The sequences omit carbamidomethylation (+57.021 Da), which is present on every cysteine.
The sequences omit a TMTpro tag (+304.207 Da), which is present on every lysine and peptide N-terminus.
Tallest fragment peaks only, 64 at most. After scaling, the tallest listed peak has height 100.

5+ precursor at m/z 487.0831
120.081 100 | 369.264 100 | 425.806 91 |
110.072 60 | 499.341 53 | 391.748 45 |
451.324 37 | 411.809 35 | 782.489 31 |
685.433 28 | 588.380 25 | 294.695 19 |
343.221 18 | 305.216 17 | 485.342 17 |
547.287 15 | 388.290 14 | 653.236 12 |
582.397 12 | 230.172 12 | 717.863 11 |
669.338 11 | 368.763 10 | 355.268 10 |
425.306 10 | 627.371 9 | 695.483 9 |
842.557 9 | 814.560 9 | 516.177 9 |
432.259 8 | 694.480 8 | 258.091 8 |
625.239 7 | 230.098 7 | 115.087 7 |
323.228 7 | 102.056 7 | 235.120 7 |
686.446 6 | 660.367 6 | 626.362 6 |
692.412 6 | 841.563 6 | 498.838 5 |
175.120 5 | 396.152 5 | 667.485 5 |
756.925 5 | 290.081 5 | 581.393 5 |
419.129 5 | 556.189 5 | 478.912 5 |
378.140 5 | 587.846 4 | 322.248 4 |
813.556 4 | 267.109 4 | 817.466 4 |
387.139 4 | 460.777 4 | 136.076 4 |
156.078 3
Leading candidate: KLFPCEEHPPHK, 99%
PTMs: only the fixed ones | Elemental formula: C93[13C]21H178N22[15N]6O27S | Calculated monoisotopic mass: 2430.3664 Da | Error: +5.2 ppm | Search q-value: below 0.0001 | Species: Mus musculus | Precursor neutral mass: 2430.379 Da | Order not shown by the fragments: C5-E6
Identified fragments: 451.324 -> y1, 588.380 -> y2, 294.695 -> y2 2+, 685.433 -> y3, 343.221 -> y3 2+, 782.489 -> y4, 391.748 -> y4 2+, 669.338 -> y8 2+, 717.863 -> y9 2+, 478.912 -> y9 3+, 369.264 -> b1 2+, 425.806 -> b2 2+, 499.341 -> b3 2+, 692.412 -> b6 2+, 756.925 -> b7 2+, 230.098 -> int. PC-CO, 235.120 -> int. HP, 258.091 -> int. PC, 267.109 -> int. EH, 290.081 -> int. CE, 378.140 -> int. EEH-H2O, 396.152 -> int. EEH, 419.129 -> int. CEE, 516.177 -> int. PCEE, 556.189 -> int. CEEH, 653.236 -> int. PCEEH, 102.056 -> immonium E, 110.072 -> immonium H, 120.081 -> immonium F, 305.216 -> tag ion

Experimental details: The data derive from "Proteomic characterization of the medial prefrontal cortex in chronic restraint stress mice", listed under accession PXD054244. The sample under study is from Mus musculus. Sample details: material: medial prefrontal cortex. Digestion: trypsin. These spectra were measured on Orbitrap Fusion Lumos.